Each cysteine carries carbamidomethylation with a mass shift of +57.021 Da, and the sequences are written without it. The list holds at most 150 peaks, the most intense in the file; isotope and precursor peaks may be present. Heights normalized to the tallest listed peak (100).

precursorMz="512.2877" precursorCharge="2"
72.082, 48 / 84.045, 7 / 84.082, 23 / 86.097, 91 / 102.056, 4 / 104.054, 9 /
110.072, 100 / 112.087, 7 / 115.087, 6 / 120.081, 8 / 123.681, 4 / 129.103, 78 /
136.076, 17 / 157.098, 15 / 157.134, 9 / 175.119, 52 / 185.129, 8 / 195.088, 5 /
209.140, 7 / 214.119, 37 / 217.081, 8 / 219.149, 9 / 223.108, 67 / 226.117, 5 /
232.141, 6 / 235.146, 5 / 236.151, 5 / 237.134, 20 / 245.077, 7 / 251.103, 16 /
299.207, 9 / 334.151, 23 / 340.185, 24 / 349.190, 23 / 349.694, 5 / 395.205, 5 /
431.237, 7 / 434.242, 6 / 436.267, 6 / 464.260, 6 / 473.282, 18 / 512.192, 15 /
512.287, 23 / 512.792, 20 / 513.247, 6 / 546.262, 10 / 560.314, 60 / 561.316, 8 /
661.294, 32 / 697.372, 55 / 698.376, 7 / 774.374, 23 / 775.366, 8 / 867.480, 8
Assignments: 175.119 y1 +R | 473.282 y5 | 560.314 y6 +S | 697.372 y7 +H | 349.190 y7^2 | 867.480 y9 +GL | 434.242 y9^2 | 157.098 b2 +GV | 214.119 b3 +G | 464.260 b5 +LH | 129.103 a2 | 436.267 a5 | 512.287 precursor^2 | 395.205 internal GLHS | 72.082 immonium V | 86.097 immonium L/I | 110.072 immonium H | 112.087 immonium R-17 | 349.694 y7^2 isotope | 512.792 precursor^2 isotope | 561.316 y6 isotope | 698.376 y7 isotope
Match: GVGLHSGAAVR (prob. 99%)
PTMs: none
Theoretical neutral mass: 1022.5621 Da
Precursor error: -1.2 ppm
Intensity explained: 62%
Backbone bonds with an ion: 6 of 10
Protein match: UDP-3-O-acyl-N-acetylglucosamine deacetylase (lpxC, A1BAK6)
Organism: Paracoccus denitrificans
Residues the ladder does not order: G1-V2, G7-V10
Probable co-eluting peptide: SYIDDQQR (2+), giving 251.103 b2 | 431.237 y3 | 546.262 y4 | 661.294 y5 | 774.374 y6

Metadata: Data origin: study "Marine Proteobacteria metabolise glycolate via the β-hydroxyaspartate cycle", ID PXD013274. Taxon: Paracoccus denitrificans PD1222. The sample: strain: PD1222; material: cells; time: mid-exponential phase; extract: SDS lysate, tryptic peptides (SP3). Peptides were generated by digestion with trypsin. The measurements were made on Q Exactive.